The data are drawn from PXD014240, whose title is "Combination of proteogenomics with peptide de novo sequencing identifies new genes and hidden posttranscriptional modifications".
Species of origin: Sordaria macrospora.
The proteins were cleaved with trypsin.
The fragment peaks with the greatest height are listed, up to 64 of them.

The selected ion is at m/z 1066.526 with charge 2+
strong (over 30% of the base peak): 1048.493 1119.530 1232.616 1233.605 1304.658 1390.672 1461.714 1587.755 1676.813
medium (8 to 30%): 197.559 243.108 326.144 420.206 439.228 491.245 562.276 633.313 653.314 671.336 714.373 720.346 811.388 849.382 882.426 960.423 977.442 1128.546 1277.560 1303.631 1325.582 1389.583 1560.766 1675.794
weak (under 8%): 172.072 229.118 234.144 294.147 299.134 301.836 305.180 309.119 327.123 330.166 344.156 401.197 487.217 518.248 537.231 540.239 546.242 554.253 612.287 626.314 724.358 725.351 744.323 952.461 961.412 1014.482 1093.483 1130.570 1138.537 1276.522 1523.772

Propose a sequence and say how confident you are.
#1 GNATIDVASALAAQESAAADASK (99%)

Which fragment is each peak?
172.072 = b2; 229.118 = internal-ID; 234.144 = y2; 243.108 = b3; 305.180 = y3; 326.144 = b4-H2O; 327.123 = b4-NH3; 330.166 = internal-TID; 344.156 = b4; 420.206 = y4; 439.228 = b5-H2O; 491.245 = y5; 554.253 = b6-H2O; 562.276 = y6; 633.313 = y7; 653.314 = b7-H2O; 671.336 = b7; 720.346 = y8; 724.358 = b8-H2O; 725.351 = b8-NH3; 811.388 = b9-H2O; 849.382 = y9; 882.426 = b10-H2O; 960.423 = y10-NH3; 977.442 = y10; 1048.493 = y11; 1119.530 = y12; 1232.616 = y13; 1303.631 = y14; 1390.672 = y15; 1461.714 = y16; 1560.766 = y17; 1675.794 = y18

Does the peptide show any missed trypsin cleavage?
Zero missed sites.

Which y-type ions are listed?
y2, y3, y4, y5, y6, y7, y8, y9, y10, y11, y12, y13, y14, y15, y16, y17 and y18.

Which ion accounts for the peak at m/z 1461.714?
Identity of m/z 1461.714: y16 - the last 16 residues (ASALAAQESAAADASK), charge 1+.